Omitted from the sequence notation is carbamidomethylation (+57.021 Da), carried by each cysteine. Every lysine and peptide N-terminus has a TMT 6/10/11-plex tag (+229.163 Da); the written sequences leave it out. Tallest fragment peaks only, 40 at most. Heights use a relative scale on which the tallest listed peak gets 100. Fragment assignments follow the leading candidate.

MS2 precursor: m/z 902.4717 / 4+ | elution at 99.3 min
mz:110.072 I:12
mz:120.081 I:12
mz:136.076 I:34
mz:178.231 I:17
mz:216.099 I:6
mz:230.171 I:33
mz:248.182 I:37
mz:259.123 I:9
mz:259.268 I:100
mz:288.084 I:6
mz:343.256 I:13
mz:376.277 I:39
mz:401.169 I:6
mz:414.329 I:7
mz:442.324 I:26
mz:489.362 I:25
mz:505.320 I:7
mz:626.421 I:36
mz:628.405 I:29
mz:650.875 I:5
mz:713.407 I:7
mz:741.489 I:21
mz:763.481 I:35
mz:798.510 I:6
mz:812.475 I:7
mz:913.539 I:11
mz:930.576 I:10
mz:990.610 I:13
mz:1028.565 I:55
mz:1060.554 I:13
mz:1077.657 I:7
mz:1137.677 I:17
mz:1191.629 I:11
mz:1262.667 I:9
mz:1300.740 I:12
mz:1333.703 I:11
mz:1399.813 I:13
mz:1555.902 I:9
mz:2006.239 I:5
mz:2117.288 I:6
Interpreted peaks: no ion series assigned
Best hit: no reliable match

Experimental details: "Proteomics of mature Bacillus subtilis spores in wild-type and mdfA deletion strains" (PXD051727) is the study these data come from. Taxon: Bacillus subtilis PY79. Sample details: strain: PY79; material: mature spores; extract: high pH reversed-phase peptide fraction; fraction: 6. The digestion used trypsin. The peptides were measured on Orbitrap Fusion.